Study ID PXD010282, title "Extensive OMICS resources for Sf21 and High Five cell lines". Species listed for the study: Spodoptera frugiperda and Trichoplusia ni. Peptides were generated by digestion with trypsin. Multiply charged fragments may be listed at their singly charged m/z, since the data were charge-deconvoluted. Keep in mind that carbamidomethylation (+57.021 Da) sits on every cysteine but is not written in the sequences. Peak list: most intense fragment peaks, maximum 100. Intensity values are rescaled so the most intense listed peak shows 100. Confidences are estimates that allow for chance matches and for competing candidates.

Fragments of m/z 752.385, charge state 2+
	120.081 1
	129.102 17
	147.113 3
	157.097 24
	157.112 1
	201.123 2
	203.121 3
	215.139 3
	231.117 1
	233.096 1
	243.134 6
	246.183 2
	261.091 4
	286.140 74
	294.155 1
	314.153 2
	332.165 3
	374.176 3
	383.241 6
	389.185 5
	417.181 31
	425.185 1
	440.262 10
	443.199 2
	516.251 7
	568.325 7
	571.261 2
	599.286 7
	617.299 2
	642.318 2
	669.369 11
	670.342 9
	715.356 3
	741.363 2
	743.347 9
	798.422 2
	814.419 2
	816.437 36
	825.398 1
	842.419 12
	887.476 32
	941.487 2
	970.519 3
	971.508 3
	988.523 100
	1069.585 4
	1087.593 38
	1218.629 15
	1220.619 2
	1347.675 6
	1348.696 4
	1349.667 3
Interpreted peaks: {"988.523": "y9", "286.140": "b2", "1087.593": "y10", "816.437": "y7", "887.476": "y8", "417.181": "b3", "157.097": "b1", "129.102": "a1", "1218.629": "y11", "669.369": "y6", "440.262": "y4", "599.286": "b5-H2O", "516.251": "b4", "568.325": "y5", "1347.675": "y12", "383.241": "y3", "389.185": "a3", "261.091": "internal EM", "1069.585": "y10-H2O", "203.121": "internal MV-CO", "147.113": "y1", "970.519": "y9-H2O", "332.165": "internal MVT", "617.299": "b5", "246.183": "y2", "314.153": "internal MVT-H2O", "201.123": "internal VT", "798.422": "y7-H2O", "231.117": "internal MV", "294.155": "internal GHV", "120.081": "imm(F)", "233.096": "internal EM-CO"}
Suggested sequence: (+43.01)-IEMVTAFTQGHVK
Reliability: probable
Calculated monoisotopic mass: 1502.7551 Da | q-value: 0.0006 | Measured neutral mass: 1502.755 Da | Residues the ladder does not order: none